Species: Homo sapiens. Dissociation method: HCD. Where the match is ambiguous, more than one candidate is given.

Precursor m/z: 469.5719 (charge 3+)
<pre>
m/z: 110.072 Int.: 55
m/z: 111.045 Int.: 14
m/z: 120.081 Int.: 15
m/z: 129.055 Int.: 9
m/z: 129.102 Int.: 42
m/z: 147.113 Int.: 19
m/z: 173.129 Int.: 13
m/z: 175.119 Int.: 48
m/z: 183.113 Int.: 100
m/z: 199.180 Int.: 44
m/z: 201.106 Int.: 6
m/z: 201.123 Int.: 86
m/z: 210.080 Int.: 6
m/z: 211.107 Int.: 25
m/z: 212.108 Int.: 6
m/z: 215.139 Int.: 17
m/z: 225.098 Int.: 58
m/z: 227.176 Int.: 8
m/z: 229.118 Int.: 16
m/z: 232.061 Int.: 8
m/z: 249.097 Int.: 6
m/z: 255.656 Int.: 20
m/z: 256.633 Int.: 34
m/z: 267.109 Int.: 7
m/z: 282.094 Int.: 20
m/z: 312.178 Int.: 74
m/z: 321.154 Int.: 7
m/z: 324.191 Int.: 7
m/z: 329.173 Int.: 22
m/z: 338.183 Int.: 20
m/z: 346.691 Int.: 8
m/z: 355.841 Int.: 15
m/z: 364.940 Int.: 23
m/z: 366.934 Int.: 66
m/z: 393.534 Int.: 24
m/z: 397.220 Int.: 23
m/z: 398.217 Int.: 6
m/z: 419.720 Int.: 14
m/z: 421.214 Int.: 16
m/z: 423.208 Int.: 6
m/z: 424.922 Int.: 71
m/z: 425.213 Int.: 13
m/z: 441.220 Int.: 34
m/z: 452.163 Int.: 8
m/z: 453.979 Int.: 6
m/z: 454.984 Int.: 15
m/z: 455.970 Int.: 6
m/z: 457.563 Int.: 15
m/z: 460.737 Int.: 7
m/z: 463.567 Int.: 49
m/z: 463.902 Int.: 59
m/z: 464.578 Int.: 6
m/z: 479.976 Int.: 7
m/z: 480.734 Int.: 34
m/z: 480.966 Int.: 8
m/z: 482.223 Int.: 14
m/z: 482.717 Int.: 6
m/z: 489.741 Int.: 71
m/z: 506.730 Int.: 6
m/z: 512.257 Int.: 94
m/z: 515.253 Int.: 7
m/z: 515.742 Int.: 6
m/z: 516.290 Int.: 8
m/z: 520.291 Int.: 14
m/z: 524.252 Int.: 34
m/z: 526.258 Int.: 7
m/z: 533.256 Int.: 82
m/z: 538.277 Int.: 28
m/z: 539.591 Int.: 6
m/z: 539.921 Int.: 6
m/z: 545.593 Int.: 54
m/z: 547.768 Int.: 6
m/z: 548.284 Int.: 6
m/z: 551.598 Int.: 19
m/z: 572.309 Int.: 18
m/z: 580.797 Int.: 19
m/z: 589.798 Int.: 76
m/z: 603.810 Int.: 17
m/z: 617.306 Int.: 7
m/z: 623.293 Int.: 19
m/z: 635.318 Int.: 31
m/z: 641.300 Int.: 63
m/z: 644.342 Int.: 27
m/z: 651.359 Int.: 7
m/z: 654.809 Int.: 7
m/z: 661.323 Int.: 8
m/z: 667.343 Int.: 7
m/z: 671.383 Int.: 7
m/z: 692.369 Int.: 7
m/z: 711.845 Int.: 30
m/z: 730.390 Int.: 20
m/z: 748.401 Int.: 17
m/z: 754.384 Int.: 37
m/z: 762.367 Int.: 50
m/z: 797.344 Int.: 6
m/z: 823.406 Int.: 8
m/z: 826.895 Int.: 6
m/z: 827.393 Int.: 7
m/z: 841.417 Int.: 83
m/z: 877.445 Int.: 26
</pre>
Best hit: EVLSHSLEAEHR, confident, 99%
Mods: none | Chemical formula: C59H95N19O21 | Precursor error: -0.8 ppm | Explained intensity: 56% | From protein: Vasculin-like protein 1 (GPBP1L1, Q9HC44)
Peaks accounted for: y1 = 175.119, y2 = 312.178, y3 = 441.220, y4 = 512.257, y4^2 = 256.633, y5 = 641.300, y5^2 = 321.154, y6 = 754.384, y7 = 841.417, y7^2 = 421.214, y8^2 = 489.741, y9^2 = 533.256, y9^3 = 355.841, y10^2 = 589.798, y10^3 = 393.534, b2 = 229.118, y3-H2O = 423.208, y3-H2O^2 = 212.108, y5-H2O = 623.293, y7-H2O = 823.406, y8-H2O^2 = 480.734, y9-H2O^2 = 524.252, y10-H2O^2 = 580.797, b2-H2O = 211.107, b3-H2O = 324.191, b5-H2O = 548.284, b6-H2O = 635.318, b7-H2O = 748.401, b8-H2O = 877.445, a2 = 201.123, parent-H2O^3 = 463.567, SH internal = 225.098, EH-H2O internal = 249.097, EH internal = 267.109, LSH internal = 338.183, LSHS internal = 425.213, imm(H) = 110.072, parent-H2O^3+i = 463.902